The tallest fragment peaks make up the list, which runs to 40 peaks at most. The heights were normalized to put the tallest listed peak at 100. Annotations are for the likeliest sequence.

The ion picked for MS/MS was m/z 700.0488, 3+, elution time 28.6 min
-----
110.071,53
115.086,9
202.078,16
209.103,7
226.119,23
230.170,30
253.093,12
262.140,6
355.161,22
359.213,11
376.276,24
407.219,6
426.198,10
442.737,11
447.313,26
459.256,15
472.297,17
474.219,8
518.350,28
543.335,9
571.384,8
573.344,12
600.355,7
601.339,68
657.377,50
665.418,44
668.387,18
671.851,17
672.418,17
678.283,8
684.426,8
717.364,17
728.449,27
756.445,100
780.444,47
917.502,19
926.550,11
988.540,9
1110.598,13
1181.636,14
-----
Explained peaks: {"y1": 376.276, "y2": 447.313, "y3": 518.350, "y4": 665.418, "y5": 780.444, "y6": 917.502, "y6(2+)": 459.256, "y7": 988.540, "y10(2+)": 671.851, "b1": 359.213, "b2": 472.297, "b3": 543.335, "b4": 600.355, "b5": 657.377, "b6": 756.445, "b9": 1110.598, "b10": 1181.636, "b12(2+)": 717.364, "a6": 728.449, "internal AH": 209.103, "internal PQ": 226.119, "internal HD": 253.093, "internal PQE": 355.161, "internal PQEA": 426.198, "internal PQEAHD": 678.283, "Imm-H": 110.071, "intact tag": 230.170}
Suggested sequence: [TMT6plex]-ELAGGVPQEAHDFAAK[TMT6plex] - 99%
Mods: a TMT 6/10/11-plex tag on the N-terminus and a TMT 6/10/11-plex tag on K16; Calculated monoisotopic mass: 2097.1260 Da; Precursor mass error: -0.7 ppm; Intensity explained: 77%; Backbone bonds with an ion: 13 of 15

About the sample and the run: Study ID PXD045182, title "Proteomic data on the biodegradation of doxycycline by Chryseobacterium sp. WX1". Sample from Chryseobacterium sp. P567. Sample conditions: strain: WX1; material: cells; time: 24 h; medium: doxycycline degradation medium. The protease here was trypsin. The measurements used Orbitrap Exploris 480 as the mass spectrometer and HCD for fragmentation.